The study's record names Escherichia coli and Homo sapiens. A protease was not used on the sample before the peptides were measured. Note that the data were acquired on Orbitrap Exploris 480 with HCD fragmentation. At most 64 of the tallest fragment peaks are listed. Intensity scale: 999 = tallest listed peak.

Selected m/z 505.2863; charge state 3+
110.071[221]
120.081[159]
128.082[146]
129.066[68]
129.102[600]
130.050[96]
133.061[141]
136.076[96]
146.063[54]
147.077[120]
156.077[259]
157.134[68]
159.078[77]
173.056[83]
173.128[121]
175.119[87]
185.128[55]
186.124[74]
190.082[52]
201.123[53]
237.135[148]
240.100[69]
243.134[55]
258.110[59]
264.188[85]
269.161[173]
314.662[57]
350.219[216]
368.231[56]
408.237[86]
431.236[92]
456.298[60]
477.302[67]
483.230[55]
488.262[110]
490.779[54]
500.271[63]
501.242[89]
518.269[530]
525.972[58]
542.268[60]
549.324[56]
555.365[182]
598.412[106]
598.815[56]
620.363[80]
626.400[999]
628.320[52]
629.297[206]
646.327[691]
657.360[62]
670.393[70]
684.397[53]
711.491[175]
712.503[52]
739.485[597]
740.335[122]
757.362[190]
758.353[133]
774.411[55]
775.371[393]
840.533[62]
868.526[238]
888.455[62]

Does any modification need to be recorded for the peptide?
No, none to report.

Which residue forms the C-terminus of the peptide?
Q, glutamine.

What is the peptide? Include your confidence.
- TVRVVALEQSRQQ 99%

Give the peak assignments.
ion	m/z
y1-H2O	129.066
y1-NH3	130.050
y1	147.077
internal AL-CO	157.134
a2	173.128
internal AL	185.128
b2	201.123
internal LE	243.134
y2-NH3	258.110
y5-H2O^2	314.662
y3	431.236
b4	456.298
y4-NH3	501.242
y4	518.269
b5	555.365
b11^2	620.363
b6	626.400
y5-H2O	628.320
y5-NH3	629.297
y5	646.327
b12^2	684.397
a7	711.491
b7	739.485
y6-H2O	757.362
y6	775.371
a8	840.533
b8	868.526
y7	888.455